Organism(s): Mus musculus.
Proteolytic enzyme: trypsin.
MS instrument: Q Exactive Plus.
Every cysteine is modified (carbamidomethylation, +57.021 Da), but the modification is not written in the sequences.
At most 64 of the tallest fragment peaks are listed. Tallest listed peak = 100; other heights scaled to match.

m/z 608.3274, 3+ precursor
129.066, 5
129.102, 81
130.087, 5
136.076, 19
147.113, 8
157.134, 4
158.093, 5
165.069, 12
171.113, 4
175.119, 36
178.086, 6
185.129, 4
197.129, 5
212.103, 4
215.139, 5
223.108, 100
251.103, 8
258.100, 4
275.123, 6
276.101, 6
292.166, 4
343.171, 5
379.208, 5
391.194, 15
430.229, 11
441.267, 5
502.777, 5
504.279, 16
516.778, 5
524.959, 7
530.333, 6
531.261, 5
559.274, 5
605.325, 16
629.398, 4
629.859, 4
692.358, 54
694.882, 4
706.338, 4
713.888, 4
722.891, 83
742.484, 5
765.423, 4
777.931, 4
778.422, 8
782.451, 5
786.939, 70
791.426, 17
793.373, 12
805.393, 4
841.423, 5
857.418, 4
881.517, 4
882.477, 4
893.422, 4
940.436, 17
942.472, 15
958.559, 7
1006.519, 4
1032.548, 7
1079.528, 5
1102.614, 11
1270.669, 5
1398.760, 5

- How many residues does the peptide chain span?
  16 residues in total.

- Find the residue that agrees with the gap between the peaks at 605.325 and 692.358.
  Gap 87.033: serine (S), residue mass 87.032.

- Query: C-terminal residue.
  Arginine, R.

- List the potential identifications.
  1) SYKGERPTLVSTLTDR (99%)

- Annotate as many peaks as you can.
  223.108  a2
722.891  y13(2+)
786.939  y14(2+)
692.358  y6
175.119  y1
136.076  imm. Y
791.426  y7
504.279  y4
605.325  y5
391.194  y3
1102.614  y10
778.422  y14-NH3(2+)
251.103  b2
524.959  y14(3+)
1032.548  b9
343.171  internal GER
197.129  internal TL-H2O
516.778  b9(2+)
158.093  y1-NH3
215.139  internal TL
713.888  y13-H2O(2+)
292.166  internal YK
629.859  y11(2+)
777.931  y14-H2O(2+)